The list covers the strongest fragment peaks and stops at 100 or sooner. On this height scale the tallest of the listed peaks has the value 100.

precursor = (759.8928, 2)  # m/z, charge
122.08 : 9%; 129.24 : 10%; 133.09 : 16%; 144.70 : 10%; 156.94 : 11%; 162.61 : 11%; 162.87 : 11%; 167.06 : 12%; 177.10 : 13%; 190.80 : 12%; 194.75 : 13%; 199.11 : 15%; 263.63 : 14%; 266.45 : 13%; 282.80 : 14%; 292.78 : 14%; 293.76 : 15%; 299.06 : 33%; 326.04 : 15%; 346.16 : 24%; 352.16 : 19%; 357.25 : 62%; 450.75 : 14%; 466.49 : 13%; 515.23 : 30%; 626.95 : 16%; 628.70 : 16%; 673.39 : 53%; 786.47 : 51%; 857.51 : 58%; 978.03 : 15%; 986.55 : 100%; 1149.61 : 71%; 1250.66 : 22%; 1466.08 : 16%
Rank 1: GGGPTYEAITSQPLK
How sure: 0.99
Theoretical neutral mass: 1517.7726 Da
Intensity explained: 57%
Bonds covered: 7 of 14
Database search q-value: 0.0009
Taxon: Streptococcus pneumoniae
Residues the ladder does not order: G1-P4, T10-Q12, P13-K15
Peak annotations:
199.11 → int. PT
352.16 → b5-H2O
357.25 → y3
515.23 → b6-H2O
673.39 → y6
786.47 → y7
857.51 → y8
986.55 → y9
1149.61 → y10
1250.66 → y11

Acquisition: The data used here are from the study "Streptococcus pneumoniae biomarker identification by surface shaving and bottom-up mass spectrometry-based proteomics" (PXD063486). Origin (species): Streptococcus pneumoniae. Conditions of this sample: strain: CCUG 17113; material: intact cells (surface-shaved peptides); medium: Columbia agar with 5% horse blood; time: 18 h (stationary phase); extract: trypsin surface shaving; method: Orbitrap Fusion Lumos, DDA. The digesting enzyme was trypsin.